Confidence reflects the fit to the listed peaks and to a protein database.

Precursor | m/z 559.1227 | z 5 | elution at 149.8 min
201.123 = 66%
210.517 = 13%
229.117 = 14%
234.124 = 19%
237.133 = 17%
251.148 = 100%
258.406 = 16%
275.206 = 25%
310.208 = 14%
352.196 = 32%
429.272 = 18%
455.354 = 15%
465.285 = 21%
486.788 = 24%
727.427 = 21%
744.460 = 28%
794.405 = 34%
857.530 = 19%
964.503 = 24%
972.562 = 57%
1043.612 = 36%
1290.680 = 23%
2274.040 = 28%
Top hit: LHTIVDDIGKLTLTEVADLNELLKK, 0.90
Modified residues: none; Chemical formula: C125H215N31O40; Mass error: +1.0 ppm; Matched intensity: 78%; Bond coverage: 10 of 24; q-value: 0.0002; Order not shown by the fragments: L1-H2, V5-D7, I8-G9, K10-V16, N20-L23
Peak identities: 201.12 int. DI-CO, 229.12 int. DI, 251.15 b2, 275.21 y2, 352.20 b3, 429.27 y7^2, 465.29 b4, 486.79 y8^2, 727.43 y6-NH3, 744.46 y6, 794.41 b7, 857.53 y7, 964.50 b9, 972.56 y8, 1043.61 y9

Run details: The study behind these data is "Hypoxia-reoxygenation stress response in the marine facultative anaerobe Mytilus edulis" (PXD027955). Sample source (organism): Mytilus edulis. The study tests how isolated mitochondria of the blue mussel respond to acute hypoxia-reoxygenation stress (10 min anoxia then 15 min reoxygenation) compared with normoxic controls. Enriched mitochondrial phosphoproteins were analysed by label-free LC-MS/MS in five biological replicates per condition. Recorded for this sample: material: digestive gland mitochondria; extract: phosphoprotein enrichment; treatment: normoxic control. Peptides were produced with trypsin as the protease. Note that the instrument was Q Exactive.